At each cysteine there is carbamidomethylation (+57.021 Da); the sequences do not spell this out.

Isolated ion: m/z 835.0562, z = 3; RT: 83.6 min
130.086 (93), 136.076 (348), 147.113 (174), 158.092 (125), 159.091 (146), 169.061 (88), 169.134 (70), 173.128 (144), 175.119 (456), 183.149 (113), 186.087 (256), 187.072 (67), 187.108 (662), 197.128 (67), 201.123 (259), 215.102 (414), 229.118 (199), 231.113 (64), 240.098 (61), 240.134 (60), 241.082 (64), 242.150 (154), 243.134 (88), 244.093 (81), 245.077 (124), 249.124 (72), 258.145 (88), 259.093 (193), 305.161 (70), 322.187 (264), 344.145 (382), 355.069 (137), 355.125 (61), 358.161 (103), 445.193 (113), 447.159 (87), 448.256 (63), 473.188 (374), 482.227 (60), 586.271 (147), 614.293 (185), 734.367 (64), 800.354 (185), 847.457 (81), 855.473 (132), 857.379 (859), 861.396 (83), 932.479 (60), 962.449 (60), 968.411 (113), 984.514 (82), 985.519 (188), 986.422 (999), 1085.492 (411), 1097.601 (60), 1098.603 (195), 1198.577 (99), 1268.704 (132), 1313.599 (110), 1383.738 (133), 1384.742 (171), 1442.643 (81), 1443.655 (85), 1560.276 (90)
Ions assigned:
* 136.076 = imm. Y
* 158.092 = y1-NH3
* 169.061 = EG-H2O internal
* 173.128 = TV-CO internal
* 175.119 = y1
* 187.072 = EG internal
* 187.108 = a2
* 201.123 = TV internal
* 215.102 = b2
* 229.118 = VE internal
* 231.113 = FT-H2O internal
* 241.082 = EE-H2O internal
* 242.150 = LQ internal
* 243.134 = EL internal
* 244.093 = EGG internal
* 245.077 = ED internal
* 249.124 = FT internal
* 259.093 = EE internal
* 305.161 = y2-NH3
* 322.187 = y2
* 344.145 = b3
* 358.161 = VEE internal
* 445.193 = a4
* 473.188 = b4
* 586.271 = b5
* 614.293 = y4
* 800.354 = y6
* 857.379 = y7
* 861.396 = b7
* 962.449 = b8
* 968.411 = y8-H2O
* 986.422 = y8
* 1085.492 = y9
* 1198.577 = y10
* 1313.599 = y11
* 1442.643 = y12
* 1443.655 = y12 M+1
Putative peptide: DVEELQFTVEDLVEGGEYEFR [confident]
Chemical formula: C111H163N25O41; Theoretical neutral mass: 2502.1438 Da; Precursor error: +1.2 ppm; Share of listed intensity explained: 74%; Bonds covered: 16 of 20; Source protein: Titin (TTN, Q8WZ42); Protein positions: 16997-17017; Taxon: Homo sapiens; Measured neutral mass: 2502.147 Da; Residues whose order the peaks leave open: D1-V2, Q6-F7, G16-E17, Y18-E19

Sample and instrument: The sample comes from Homo sapiens. Digestion of the proteins employed trypsin. These are HCD spectra.